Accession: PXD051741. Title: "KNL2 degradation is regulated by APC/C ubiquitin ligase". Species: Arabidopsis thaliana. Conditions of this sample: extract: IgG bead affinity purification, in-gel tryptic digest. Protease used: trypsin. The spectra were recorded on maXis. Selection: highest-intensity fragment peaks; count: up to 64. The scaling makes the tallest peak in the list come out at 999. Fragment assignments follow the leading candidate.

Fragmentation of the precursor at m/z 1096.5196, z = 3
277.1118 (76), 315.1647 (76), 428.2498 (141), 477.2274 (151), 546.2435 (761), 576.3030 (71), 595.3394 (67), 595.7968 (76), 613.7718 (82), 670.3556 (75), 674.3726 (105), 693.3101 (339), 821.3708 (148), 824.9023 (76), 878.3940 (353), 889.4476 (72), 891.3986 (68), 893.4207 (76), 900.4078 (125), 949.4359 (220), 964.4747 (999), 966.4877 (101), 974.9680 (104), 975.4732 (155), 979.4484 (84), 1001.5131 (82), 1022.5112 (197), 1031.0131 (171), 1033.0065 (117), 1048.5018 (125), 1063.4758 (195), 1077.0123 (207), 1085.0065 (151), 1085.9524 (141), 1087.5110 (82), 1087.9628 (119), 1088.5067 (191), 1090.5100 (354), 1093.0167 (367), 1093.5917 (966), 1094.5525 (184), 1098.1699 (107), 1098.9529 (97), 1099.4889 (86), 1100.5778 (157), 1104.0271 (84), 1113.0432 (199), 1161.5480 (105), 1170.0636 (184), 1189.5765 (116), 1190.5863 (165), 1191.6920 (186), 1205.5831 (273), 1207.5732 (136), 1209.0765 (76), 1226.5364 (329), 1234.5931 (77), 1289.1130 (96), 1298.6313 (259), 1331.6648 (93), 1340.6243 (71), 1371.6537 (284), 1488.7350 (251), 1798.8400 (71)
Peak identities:
| m/z | ion |
|---|---|
| 546.2435 | y4 |
| 693.3101 | y5 +F |
| 821.3708 | y6 +Q |
| 878.3940 | y7 +G |
| 949.4359 | y8 +A |
| 1063.4758 | y9 +N |
| 1226.5364 | y10 +Y |
| 613.7718 | y10 2+ |
| 900.4078 | y15 2+ |
| 979.4484 | y17 2+ +GT |
| 1488.7350 | b13 |
| 974.9680 | b17 2+ |
| 1113.0432 | b19 2+ +IY |
| 1170.0636 | b20 2+ +N |
| 1205.5831 | b21 2+ +A |
| 1371.6537 | b24 2+ +GQF |
| 891.3986 | y15-H2O 2+ |
| 1022.5112 | b18-H2O 2+ |
| 1104.0271 | b19-H2O 2+ |
| 1161.5480 | b20-NH3 2+ |
| 1289.1130 | b23-H2O 2+ |
| 1090.5100 | prec-H2O 3+ |
| 975.4732 | b17 2+ M+1 |
Call: IRPTQEELESFGTPDFTIYNAGQFPC(+57.02)NR
Confidence in the match: 90%
Lower-ranked matches: none found
Intensity explained: 42% | Neutral mass: 3286.537 Da | Termini: one end was not made by the enzyme